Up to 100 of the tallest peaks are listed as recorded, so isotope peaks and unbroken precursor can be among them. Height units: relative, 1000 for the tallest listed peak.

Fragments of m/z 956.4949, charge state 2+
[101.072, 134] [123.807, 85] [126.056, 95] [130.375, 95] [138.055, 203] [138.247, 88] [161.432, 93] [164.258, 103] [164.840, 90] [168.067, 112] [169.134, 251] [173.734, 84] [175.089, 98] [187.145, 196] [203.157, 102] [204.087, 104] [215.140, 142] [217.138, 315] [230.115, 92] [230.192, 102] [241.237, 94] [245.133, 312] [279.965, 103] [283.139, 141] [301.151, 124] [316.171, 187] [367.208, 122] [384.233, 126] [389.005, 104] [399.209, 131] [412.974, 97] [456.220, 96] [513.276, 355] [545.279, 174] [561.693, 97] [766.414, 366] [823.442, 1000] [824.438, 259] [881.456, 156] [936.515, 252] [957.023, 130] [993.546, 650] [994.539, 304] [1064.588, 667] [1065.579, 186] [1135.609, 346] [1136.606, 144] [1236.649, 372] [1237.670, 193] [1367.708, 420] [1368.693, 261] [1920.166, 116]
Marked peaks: 101.07 = imm. Q, 217.14 = a2, 230.12 = internal TQ, 245.13 = b2, 283.14 = internal ATQ-H2O, 301.15 = internal ATQ, 316.17 = b3, 367.21 = y3-NH3, 384.23 = y3, 399.21 = b4-H2O, 513.28 = y4, 545.28 = b5, 766.41 = y7, 823.44 = y8, 824.44 = y8 M+1, 936.52 = y9, 993.55 = y10, 1064.59 = y11, 1135.61 = y12, 1136.61 = y12 M+1, 1236.65 = y13, 1367.71 = y14
Assignment: LMATQMTAAGLGPGVEQTK(+8) - almost certain, 99%
Elemental formula: C74[13C]6H138N20[15N]2O27S2; Mass error: +3.5 ppm; Explained intensity: 63%; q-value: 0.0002; Source protein: Symplekin (SYMPK, Q92797); Location: 452-470; Stretches of unproven order: L1-M2, T4-Q5, P13-V15, Q17-K19

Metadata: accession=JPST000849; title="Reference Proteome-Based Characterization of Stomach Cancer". The sample comes from Homo sapiens. Experimental condition: strain: SNU-16; material: cells; health: stomach cancer; fraction: fraction 6. Protease for the digest: trypsin. The spectra come from Q Exactive, and fragmentation was by HCD.